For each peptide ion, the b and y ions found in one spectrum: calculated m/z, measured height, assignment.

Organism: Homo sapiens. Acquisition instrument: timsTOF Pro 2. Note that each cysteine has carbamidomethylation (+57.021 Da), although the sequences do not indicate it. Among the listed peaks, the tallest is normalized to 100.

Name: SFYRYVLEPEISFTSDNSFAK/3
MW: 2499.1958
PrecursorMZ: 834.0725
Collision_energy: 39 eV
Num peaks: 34
218.150 32 y2
235.108 32 b2
365.218 21 y3
398.171 33 b3
435.204 37 y8^2+
452.250 20 y4
465.248 21 b7^2+
552.254 41 y10^2+
554.272 30 b4
566.293 16 y5
578.295 29 b9^2+
608.796 25 y11^2+
642.817 26 b10^2+
681.320 25 y6
699.359 32 b11^2+
717.336 18 b5
721.844 26 y13^2+
742.875 32 b12^2+
768.352 24 y7
786.365 39 y14^2+
816.404 24 b6
816.409 18 b13^2+
869.400 67 y8
929.488 22 b7
1016.468 33 y9
1058.531 100 b8
1068.500 20 b18^2+
1103.500 41 y10
1216.584 21 y11
1284.626 30 b10
1345.627 16 y12
1397.710 19 b11
1442.680 12 y13
1484.742 19 b12

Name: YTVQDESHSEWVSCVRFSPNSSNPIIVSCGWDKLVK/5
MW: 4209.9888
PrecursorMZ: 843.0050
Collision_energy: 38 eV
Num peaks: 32
265.118 85 b2
359.265 46 y3
364.187 48 b3
487.360 55 y4
492.245 43 b4
524.223 58 b9^2+
546.779 46 y9^2+
588.744 64 b10^2+
596.313 77 y10^2+
602.387 37 y5
607.272 45 b5
652.855 49 y11^2+
681.784 100 b11^2+
709.397 49 y12^2+
731.318 79 b12^2+
757.924 90 y13^2+
788.466 29 y6
814.945 69 y14^2+
845.488 41 y7
901.977 57 y16^2+
958.999 5 y17^2+
960.406 6 b8
1005.519 45 y8
1007.525 55 y18^2+
1092.551 76 y9
1099.484 22 b18^2+
1176.480 36 b10
1191.619 55 y10
1292.064 35 b22^2+
1304.703 16 y11
1349.085 47 b23^2+
1417.787 18 y12

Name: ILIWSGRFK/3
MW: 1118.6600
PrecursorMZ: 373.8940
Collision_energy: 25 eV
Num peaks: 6
227.175 44 b2
447.253 61 y7^2+
507.304 38 y4
594.336 100 y5
780.415 76 y6
893.499 22 y7

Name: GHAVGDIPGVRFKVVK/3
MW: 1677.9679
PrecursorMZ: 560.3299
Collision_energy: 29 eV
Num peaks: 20
246.181 55 y2
266.125 43 b3
365.193 54 b4
515.332 74 y9^2+
530.288 100 b11^2+
537.242 30 b6
571.874 52 y10^2+
603.823 59 b12^2+
629.388 63 y11^2+
650.326 26 b7
657.898 85 y12^2+
667.870 47 b13^2+
707.432 80 y13^2+
717.404 48 b14^2+
742.951 58 y14^2+
766.938 48 b15^2+
804.400 30 b9
1029.657 63 y9
1142.741 51 y10
1314.789 11 y12

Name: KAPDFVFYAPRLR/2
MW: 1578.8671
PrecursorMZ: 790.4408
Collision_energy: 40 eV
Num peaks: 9
412.219 88 b4
541.357 52 y4
559.287 95 b5
612.394 100 y5
775.457 18 y6
922.526 32 y7
968.488 34 b8
1380.742 72 y11
1405.763 31 b12

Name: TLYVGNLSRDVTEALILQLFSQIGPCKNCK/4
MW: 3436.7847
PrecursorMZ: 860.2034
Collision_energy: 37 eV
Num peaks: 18
307.143 57 y2
378.202 31 b3
432.197 78 y7^2+
477.271 45 b4
560.293 100 b10^2+
596.284 34 y10^2+
648.335 33 b6
669.818 69 y11^2+
726.360 68 y12^2+
790.390 95 y13^2+
816.933 63 b15^2+
846.932 81 y14^2+
903.474 73 y15^2+
995.534 44 y17^2+
1110.579 52 y19^2+
1119.579 41 b10
1124.123 24 b20^2+
1167.639 82 b21^2+